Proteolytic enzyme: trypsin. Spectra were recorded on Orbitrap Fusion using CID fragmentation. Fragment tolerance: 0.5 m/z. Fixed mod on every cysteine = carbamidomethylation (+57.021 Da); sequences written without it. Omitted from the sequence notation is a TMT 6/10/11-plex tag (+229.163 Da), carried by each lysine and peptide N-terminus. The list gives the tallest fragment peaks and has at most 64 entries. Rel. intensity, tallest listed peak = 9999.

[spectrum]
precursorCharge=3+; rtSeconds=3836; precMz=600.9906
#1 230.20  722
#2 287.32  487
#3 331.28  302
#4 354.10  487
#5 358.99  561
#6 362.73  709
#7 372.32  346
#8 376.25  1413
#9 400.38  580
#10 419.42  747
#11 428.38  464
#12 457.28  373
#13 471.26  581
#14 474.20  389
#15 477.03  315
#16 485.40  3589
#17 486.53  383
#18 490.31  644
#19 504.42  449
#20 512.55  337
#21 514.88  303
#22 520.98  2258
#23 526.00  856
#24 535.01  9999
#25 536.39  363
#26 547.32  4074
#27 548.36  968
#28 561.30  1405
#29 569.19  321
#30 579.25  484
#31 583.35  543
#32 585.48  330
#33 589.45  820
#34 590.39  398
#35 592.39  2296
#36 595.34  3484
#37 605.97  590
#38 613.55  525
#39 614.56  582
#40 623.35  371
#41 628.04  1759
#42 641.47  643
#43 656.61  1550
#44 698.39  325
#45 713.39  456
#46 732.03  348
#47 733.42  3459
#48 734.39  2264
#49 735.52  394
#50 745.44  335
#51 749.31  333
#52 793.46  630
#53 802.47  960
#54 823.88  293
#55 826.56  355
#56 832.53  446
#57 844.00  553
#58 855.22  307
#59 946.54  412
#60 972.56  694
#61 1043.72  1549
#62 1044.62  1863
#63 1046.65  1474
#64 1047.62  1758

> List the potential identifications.
QQHTMNVWGNK - 0.99

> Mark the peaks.
mz,ion
376.25,y1
428.38,b5(2+)
485.40,b6(2+)
490.31,y2
526.00,b7-H2O(2+)
535.01,b7(2+)
547.32,y3
548.36,y3 13C
623.35,b3
628.04,b8(2+)
656.61,b9(2+)
733.42,y4
832.53,y5
946.54,y6

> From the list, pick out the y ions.
y1, y2, y3, y4, y5 and y6.